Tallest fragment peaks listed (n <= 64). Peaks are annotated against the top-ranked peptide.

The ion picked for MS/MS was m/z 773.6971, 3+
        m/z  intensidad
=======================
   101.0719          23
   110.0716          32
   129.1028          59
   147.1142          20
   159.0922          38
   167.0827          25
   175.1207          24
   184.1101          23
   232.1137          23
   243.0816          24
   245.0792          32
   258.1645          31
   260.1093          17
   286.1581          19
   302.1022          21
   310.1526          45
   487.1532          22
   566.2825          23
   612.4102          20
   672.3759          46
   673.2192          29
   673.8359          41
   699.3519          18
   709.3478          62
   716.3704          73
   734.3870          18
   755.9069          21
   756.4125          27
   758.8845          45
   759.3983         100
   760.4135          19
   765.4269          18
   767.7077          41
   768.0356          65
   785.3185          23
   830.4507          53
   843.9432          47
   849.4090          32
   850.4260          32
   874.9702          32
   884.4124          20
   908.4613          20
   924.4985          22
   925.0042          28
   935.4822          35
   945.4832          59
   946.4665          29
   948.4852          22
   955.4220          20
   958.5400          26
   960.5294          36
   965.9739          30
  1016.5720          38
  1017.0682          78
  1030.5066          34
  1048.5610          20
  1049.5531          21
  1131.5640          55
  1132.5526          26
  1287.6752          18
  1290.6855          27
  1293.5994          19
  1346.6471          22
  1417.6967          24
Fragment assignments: a1 at 101.0719, imm W at 159.0922, y1 at 175.1207, a2 at 232.1137, b2-NH3 at 243.0816, internal ED at 245.0792, b2 at 260.1093, internal DEG at 302.1022, b4-NH3 at 487.1532, y11^2 at 566.2825, y7 at 672.3759, b6-NH3 at 673.2192, y13^2 at 673.8359, y14^2 at 709.3478, y15^2 at 758.8845, y8 at 759.3983, p-H2O^3 at 767.7077, p-NH3^3 at 768.0356, b7-H2O at 785.3185, y9 at 830.4507, y17^2 at 843.9432, y18^2 at 908.4613, y10 at 945.4832, b9-H2O at 955.4220, y19^2 at 965.9739, y20^2 at 1030.5066, y11 at 1131.5640, y13 at 1346.6471, y14 at 1417.6967
Leading candidate: QMEDEGLVASQWDASGSGPAKR (very strong)
PTMs: none
Share of listed intensity explained: 51%
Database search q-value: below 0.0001
Precursor neutral mass: 2318.069 Da

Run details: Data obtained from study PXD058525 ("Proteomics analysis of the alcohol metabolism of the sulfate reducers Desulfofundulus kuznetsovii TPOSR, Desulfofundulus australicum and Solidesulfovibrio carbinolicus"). Experimental condition: material: cells; genotype: wild type; treatment: electron donor: ethanol; dose: 20 mM; medium: sulfate basal medium with cobalt and vitamin B12; time: mid-exponential phase. The digesting enzyme was trypsin. The peptide ions were fragmented by HCD; the mass spectrometer was Orbitrap Exploris 480.